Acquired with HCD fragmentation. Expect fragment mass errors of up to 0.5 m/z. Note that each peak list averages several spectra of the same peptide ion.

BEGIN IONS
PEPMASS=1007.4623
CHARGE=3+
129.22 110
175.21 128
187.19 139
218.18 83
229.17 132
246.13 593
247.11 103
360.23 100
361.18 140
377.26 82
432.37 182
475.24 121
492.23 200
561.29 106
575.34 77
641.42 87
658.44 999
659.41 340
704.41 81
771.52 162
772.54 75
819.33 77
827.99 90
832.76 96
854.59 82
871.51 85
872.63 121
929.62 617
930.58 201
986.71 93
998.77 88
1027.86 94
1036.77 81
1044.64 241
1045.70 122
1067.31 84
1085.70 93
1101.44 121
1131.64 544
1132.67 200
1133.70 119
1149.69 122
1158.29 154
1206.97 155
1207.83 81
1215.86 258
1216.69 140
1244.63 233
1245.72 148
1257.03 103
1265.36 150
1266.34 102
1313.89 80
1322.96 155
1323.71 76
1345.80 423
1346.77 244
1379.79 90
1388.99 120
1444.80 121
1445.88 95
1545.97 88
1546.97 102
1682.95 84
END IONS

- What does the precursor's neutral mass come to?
  3019.365 Da, where the mass equals 3 times (m/z − 1.00728).

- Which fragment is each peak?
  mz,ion
175.21,y1
432.37,y4
561.29,y5
658.44,y6
771.52,y7
872.63,y8
929.62,y9
1044.64,y10
1131.64,y11
1244.63,y12
1345.80,y13
1444.80,y14
1545.97,y15
1682.95,y16
1036.77,y19^2
1101.44,y20^2
1158.29,y21^2
1215.86,y22^2
1265.36,y23^2
1322.96,y24^2
246.13,b2
377.26,b3
492.23,b4
641.42,y6-NH3
854.59,y8-H2O
1313.89,y24-H2O^2
229.17,b2-NH3
360.23,b3-NH3
218.18,a2
475.24,b4-NH3 or b8^2
659.41,y6 iso1
772.54,y7 iso1
930.58,y9 iso1
1045.70,y10 iso1
1132.67,y11 iso1
1245.72,y12 iso1
1346.77,y13 iso1
1445.88,y14 iso1
1546.97,y15 iso1

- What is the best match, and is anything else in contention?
  MNMDVDNENFQHTVTLSDGTIPEGTVR
Assignment confidence: 0.99

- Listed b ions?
  b2, b3 and b4.

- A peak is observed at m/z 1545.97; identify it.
  The peak at m/z 1545.97 is assigned to y15, which represents the last 15 residues (TVTLSDGTIPEGTVR), charge 1+.

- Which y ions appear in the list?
  y1, y4, y5, y6, y7, y8, y9, y10, y11, y12, y13, y14, y15, y16, y19, y20, y21, y22, y23 and y24.